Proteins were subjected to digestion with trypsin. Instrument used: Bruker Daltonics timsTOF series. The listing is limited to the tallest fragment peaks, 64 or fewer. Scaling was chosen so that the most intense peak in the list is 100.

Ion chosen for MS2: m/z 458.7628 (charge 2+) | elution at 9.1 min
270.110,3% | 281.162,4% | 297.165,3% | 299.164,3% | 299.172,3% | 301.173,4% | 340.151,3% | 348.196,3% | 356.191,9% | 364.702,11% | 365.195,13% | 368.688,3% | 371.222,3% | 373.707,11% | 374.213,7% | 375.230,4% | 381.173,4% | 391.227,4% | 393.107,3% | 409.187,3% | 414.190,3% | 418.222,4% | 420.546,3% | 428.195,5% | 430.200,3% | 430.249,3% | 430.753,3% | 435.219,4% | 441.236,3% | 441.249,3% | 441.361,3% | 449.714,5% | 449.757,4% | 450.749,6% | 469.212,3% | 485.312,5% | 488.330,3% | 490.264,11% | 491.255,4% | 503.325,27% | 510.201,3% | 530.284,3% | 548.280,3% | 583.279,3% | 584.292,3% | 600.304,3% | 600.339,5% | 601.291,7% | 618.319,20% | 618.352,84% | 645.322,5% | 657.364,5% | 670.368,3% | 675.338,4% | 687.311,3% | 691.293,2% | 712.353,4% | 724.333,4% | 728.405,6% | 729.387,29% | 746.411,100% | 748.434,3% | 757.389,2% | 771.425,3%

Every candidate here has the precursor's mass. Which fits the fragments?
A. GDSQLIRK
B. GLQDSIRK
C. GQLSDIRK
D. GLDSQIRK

GLQDSIRK, listed as B.

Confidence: almost certain
Peak labels: y4 503.325, y5 618.352, y6 746.411, y6^2 373.707, y7^2 430.249, b3 299.172, b4 414.190, y4-H2O 485.312, y5-H2O 600.339, y6-H2O 728.405, y6-NH3 729.387, y6-H2O^2 364.702, y6-NH3^2 365.195, b3-H2O 281.162, precursor-H2O^2 449.757